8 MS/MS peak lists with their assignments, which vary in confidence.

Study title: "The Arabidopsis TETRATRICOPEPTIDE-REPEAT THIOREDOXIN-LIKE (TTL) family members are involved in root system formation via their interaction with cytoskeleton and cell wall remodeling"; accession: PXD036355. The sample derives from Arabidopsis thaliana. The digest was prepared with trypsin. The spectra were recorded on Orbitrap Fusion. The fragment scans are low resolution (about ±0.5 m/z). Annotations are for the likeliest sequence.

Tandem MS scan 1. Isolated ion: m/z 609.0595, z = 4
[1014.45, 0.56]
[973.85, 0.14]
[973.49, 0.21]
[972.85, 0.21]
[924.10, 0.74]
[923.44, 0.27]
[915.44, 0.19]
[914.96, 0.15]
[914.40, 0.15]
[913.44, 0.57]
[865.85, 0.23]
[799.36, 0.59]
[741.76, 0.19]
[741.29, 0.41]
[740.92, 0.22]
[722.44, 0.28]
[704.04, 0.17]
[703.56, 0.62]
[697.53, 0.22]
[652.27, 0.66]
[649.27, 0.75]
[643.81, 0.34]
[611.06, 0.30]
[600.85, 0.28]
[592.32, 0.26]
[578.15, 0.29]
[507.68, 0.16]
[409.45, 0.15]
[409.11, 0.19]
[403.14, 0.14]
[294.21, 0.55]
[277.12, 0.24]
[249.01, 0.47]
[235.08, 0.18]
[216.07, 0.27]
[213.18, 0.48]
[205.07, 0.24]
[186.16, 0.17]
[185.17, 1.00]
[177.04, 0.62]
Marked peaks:
mz,ion
185.17,a2
649.27,y18 3+
703.56,b6 or y19 3+
913.44,b17 2+
213.18,b2
741.29,y20 3+
722.44,y6
923.44,y17 2+
592.32,y5-NH3
205.07,y3 2+
865.85,y16 2+
972.85,y18 2+
409.11,y3
Possible peptides:
- LVLYVN(deam)GNKNDGGNDHISLYAR	0.85
- something unlisted	0.15

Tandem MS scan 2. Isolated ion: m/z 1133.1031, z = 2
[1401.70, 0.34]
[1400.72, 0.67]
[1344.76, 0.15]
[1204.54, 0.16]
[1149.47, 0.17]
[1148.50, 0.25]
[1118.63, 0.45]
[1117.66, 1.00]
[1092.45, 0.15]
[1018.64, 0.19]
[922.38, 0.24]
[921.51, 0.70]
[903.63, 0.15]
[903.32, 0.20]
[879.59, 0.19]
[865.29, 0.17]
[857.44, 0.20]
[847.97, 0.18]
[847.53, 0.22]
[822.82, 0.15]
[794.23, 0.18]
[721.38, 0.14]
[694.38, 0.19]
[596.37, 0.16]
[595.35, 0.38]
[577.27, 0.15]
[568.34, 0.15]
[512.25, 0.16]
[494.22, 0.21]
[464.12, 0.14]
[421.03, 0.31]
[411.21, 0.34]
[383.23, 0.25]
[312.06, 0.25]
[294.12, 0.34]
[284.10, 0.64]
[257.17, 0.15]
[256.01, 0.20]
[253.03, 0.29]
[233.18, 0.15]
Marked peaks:
mz,ion
1117.66,b10
921.51,b8
1400.72,b12
1118.63,b10 iso1
595.35,a5
1401.70,b12 iso1
421.03,b3
253.03,y2
1148.50,y10
922.38,b8 iso1
847.53,y8-H2O or b15-H2O 2+
494.22,a4
903.32,b8-H2O
1018.64,b9
1149.47,y10 iso1
865.29,y8
233.18,a2
1344.76,y12
Possible peptides:
- FIC(cam)TTGKLPVPWPTLVTTFS	0.90

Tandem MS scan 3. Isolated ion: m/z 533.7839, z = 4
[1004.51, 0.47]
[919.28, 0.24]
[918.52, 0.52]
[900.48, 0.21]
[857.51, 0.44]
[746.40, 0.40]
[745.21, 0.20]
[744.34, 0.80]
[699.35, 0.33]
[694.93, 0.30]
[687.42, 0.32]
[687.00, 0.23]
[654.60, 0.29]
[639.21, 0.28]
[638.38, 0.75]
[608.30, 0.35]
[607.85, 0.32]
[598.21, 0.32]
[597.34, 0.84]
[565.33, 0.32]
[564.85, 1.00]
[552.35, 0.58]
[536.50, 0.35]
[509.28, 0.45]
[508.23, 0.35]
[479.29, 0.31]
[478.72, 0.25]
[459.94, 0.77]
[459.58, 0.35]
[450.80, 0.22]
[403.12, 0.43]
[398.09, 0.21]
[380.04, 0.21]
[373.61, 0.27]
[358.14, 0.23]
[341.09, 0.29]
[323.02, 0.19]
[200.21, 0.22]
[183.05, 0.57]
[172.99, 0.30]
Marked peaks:
mz,ion
564.85,b12 2+
597.34,y5 or b7
744.34,y6
459.94,b10 2+
638.38,b13 2+
918.52,b10
1004.51,y8
857.51,y7
403.12,b9 2+
536.50,b16 3+
608.30,y10 2+
508.23,b11 2+ or y4-H2O
172.99,b2
694.93,b14 2+
341.09,y2
450.80,b10-H2O 2+
900.48,b10-H2O
398.09,y3
745.21,y6 iso1
Possible peptides:
- GDGGGRPHALPIFLFAQGH(cam)K	0.65
- GDGGGRPHALPIFLFAQGHK(cam)	0.05
- something unlisted	0.30
These differ only in where the modification sits.

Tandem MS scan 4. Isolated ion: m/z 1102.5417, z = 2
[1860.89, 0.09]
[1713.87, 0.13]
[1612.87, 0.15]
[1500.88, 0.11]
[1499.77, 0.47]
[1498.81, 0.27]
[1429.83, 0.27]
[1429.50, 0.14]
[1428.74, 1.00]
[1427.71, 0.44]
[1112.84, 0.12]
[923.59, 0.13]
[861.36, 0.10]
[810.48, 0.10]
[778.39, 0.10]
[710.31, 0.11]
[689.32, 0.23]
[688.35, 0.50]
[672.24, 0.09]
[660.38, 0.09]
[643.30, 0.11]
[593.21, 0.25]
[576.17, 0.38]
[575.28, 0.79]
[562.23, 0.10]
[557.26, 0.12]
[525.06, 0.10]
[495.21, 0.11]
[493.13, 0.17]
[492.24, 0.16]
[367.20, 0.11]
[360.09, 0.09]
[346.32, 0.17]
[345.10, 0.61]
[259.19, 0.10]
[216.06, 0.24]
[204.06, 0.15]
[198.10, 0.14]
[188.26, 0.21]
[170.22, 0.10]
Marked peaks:
mz,ion
575.28,b5-H2O
345.10,b3
688.35,b6-H2O
1427.71,y13
576.17,b5-H2O iso1
1498.81,y14
593.21,b5
216.06,b2
689.32,b6-H2O iso1
492.24,b4
204.06,y2
198.10,b2-H2O
923.59,y9
367.20,y3
810.48,y8
Possible peptides:
- (cam)-SAEFTLAPDEYITALSAYGK	0.75
- something unlisted	0.25

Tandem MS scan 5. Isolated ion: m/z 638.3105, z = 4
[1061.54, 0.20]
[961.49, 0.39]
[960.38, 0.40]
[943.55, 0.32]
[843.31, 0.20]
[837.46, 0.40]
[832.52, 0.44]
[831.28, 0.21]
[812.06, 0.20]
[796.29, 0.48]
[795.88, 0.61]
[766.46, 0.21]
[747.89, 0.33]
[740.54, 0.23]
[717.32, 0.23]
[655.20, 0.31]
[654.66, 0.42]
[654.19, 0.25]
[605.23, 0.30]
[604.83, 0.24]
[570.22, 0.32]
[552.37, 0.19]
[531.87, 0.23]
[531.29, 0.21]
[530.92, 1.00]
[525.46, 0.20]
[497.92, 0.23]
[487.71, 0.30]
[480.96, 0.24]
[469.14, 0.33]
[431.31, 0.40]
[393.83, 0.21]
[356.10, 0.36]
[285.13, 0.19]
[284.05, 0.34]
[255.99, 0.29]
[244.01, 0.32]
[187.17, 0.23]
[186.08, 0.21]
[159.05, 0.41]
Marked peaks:
mz,ion
795.88,y14 2+
654.66,y12 2+
159.05,immonium W
837.46,y8
960.38,b7
431.31,y4
356.10,b2
469.14,b3
570.22,b4
487.71,y9 2+
605.23,y11 2+
480.96,b7 2+
717.32,b5
740.54,b18 3+
831.28,b6
531.29,y10 2+
766.46,y7
1061.54,y10
Possible peptides:
- HW(diox)ITFNEPWVFSHAGYDVGKK	0.90

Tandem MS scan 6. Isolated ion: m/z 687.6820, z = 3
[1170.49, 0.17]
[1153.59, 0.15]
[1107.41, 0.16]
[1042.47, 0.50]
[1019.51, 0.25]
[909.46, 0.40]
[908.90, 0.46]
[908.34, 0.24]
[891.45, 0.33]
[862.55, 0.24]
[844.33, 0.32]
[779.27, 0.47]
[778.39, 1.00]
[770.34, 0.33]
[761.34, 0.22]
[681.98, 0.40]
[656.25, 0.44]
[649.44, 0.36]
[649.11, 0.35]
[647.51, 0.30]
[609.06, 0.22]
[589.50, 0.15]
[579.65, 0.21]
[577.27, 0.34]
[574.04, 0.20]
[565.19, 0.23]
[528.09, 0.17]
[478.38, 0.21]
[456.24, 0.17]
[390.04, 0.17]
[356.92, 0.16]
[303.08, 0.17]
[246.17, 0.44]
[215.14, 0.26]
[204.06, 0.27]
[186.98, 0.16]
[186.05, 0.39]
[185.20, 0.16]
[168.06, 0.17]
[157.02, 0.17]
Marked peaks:
mz,ion
778.39,b6 or b12 2+
1042.47,y8
908.90,b14 2+
246.17,y2
681.98,precursor-H2O 3+
186.05,b3 2+
649.44,b5
891.45,b7
770.34,y6
844.33,b13 2+
1019.51,b8
761.34,b6-NH3
478.38,y7 2+
1170.49,y9
390.04,b6 2+
1153.59,y9-NH3
Possible peptides:
- RLTYDEIQSK(cam)TYMEVK	0.70
- something unlisted	0.30

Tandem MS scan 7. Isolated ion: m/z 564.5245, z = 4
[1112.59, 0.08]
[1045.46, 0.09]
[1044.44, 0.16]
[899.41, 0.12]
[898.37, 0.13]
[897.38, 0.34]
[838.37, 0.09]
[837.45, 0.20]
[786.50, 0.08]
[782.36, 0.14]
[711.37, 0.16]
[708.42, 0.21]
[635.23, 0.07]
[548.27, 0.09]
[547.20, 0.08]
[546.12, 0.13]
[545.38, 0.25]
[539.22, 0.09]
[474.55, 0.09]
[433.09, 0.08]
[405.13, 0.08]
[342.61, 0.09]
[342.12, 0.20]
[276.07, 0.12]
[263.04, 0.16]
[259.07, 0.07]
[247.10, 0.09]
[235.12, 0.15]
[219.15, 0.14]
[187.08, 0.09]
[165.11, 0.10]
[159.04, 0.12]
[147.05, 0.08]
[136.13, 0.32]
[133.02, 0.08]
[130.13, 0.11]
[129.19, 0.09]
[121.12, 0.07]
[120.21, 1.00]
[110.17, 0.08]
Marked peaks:
mz,ion
120.21,immonium F
897.38,b7
136.13,immonium Y
545.38,y5
708.42,y6
837.45,y7
1044.44,b8
711.37,b5
263.04,b2
235.12,a2
782.36,b6
898.37,b7 iso1
130.13,y1-NH3
1045.46,b8 iso1
129.19,y1-H2O
838.37,y7 iso1
548.27,b4
147.05,y1
1112.59,y9
Possible peptides:
- DFREYADFVFQEYGGK(cam)VK	0.70
- something unlisted	0.30

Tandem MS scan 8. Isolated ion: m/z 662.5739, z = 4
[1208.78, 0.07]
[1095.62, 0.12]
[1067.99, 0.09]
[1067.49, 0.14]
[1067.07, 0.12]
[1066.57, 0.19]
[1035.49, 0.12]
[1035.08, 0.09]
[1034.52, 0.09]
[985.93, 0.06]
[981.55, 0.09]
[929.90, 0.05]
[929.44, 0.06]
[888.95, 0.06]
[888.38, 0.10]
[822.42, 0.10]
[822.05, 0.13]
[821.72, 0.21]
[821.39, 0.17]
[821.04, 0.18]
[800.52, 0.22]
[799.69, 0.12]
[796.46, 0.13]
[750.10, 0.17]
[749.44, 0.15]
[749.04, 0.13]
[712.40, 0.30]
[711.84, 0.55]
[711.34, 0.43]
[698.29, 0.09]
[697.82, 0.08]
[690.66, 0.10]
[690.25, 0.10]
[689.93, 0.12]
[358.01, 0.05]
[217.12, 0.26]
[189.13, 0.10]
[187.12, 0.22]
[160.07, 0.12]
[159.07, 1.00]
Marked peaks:
mz,ion
159.07,immonium W
711.34,b12-H2O 2+ or y16 3+
187.12,b2
1066.57,y16 2+
821.39,y19 3+
749.44,y17 3+
796.46,y5
1095.62,y8
888.38,y13 2+
981.55,y7
698.29,y10 2+
1208.78,y9
Possible peptides:
- SVSELPIM(ox)HQDWLNGKEFK(cam)C(cam)R	0.25
- SVSELPIM(ox)HQDWLNGKE(cam)FKC(cam)R	0.10
- something unlisted	0.65
These differ only in where the modification sits.